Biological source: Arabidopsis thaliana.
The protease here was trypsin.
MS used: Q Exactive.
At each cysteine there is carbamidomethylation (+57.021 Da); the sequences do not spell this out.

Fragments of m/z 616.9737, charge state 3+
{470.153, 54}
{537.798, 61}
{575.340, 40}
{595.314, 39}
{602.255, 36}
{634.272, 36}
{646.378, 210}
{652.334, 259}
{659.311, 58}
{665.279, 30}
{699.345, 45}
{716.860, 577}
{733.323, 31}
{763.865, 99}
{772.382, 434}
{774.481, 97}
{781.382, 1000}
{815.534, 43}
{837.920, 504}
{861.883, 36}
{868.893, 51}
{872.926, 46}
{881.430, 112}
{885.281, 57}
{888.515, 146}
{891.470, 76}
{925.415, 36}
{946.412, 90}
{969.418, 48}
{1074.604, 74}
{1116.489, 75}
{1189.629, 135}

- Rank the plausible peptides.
  SSLEENDWNKAESLVK
P(correct): 99%

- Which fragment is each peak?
  781.38 y(13) 2+, 716.86 y(12) 2+, 837.92 y(14) 2+, 772.38 y(13)-H2O 2+, 652.33 y(11) 2+, 646.38 y(6), 888.52 y(8), 1189.63 y(10), 881.43 y(15) 2+, 774.48 y(7), 1074.60 y(9), 537.80 y(9) 2+, 872.93 y(15)-NH3 2+, 575.34 y(5), 595.31 y(10) 2+

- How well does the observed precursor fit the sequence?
  A theoretical m/z of 616.9707 puts the error at +4.9 ppm.